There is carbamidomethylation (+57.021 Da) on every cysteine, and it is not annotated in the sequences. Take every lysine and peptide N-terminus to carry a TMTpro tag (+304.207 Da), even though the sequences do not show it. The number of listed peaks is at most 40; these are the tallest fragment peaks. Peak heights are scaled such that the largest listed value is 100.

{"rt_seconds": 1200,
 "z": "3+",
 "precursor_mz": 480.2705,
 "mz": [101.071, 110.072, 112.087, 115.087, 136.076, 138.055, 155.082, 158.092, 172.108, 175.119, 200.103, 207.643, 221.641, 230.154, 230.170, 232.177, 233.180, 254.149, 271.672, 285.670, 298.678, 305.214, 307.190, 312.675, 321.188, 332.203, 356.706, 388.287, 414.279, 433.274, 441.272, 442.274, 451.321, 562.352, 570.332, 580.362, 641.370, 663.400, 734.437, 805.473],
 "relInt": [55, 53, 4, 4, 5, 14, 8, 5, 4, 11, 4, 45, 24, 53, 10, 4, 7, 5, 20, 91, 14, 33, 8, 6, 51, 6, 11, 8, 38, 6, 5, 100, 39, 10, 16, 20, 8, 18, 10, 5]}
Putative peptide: HQAAM[Oxidation]EK, probability 0.99
Precursor error: +0.1 ppm
Bonds covered: 6 of 6
Measured neutral mass: 1437.790 Da
Fragment assignments: 451.32 is y1 +K, 580.36 is y2 +E, 442.27 is b1 +H, 221.64 is b1^2, 570.33 is b2 +Q, 285.67 is b2^2, 641.37 is b3 +A, 321.19 is b3^2, 356.71 is b4^2 +A, 562.35 is y2-H2O, 663.40 is y3-CH4SO, 734.44 is y4-CH4SO, 805.47 is y5-CH4SO, 312.68 is b3-NH3^2, 414.28 is a1, 172.11 is int QA-CO, 200.10 is int QA, 101.07 is Imm-Q, 110.07 is Imm-H, 305.21 is tag ion

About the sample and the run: Source species: Homo sapiens. Recorded for this sample: strain: HEK293; material: cells; fraction: 8. Enzymatic digestion was performed using trypsin. Instrument = Q Exactive; fragmentation = HCD.